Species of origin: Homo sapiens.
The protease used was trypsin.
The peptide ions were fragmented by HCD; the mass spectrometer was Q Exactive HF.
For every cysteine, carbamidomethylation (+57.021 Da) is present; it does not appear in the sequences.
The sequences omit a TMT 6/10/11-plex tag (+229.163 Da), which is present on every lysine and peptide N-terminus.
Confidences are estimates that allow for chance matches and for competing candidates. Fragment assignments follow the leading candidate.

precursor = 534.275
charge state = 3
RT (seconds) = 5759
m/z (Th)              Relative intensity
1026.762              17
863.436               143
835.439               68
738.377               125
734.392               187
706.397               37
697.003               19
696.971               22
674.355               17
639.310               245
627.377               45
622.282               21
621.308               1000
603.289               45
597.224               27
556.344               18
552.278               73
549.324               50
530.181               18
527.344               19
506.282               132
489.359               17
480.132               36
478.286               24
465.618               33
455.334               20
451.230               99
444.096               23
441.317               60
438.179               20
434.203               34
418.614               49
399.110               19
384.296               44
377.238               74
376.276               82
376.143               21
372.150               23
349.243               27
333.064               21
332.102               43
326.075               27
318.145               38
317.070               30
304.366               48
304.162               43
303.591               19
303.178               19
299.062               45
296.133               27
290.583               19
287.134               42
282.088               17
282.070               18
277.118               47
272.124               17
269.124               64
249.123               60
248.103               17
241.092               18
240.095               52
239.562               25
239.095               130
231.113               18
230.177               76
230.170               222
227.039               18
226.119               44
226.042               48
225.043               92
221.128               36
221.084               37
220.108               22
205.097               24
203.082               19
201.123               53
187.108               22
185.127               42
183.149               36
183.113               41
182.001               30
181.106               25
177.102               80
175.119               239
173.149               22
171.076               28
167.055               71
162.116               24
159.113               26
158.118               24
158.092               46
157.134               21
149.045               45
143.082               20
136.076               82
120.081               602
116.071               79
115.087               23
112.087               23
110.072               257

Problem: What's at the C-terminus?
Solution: Arginine, symbol R.

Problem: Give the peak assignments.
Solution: 112.087 (R-NH3 immonium) | 120.081 (F immonium) | 158.092 (y1-NH3) | 159.113 (int(VS-CO)) | 175.119 (y1) | 187.108 (int(VS)) | 221.128 (int(TF-CO)) | 226.119 (y3²⁺) | 230.170 (whole tag) | 231.113 (int(TF-H2O)) | 249.123 (int(TF)) | 277.118 (int(FE)) | 287.134 (y2-NH3) | 304.162 (y2) | 349.243 (a1) | 377.238 (b1) | 434.203 (y3-NH3) | 451.230 (y3) | 478.286 (a2) | 506.282 (b2) | 552.278 (y4) | 621.308 (b3) | 622.282 (y5-NH3) | 639.310 (y5) | 706.397 (a4) | 734.392 (b4) | 738.377 (y6) | 835.439 (a5) | 863.436 (b5)

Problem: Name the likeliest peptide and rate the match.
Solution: FEDLEVSTFER - 99%

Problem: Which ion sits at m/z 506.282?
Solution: The ion b2 accounts for m/z 506.282: the first 2 residues (FE), charge 1+.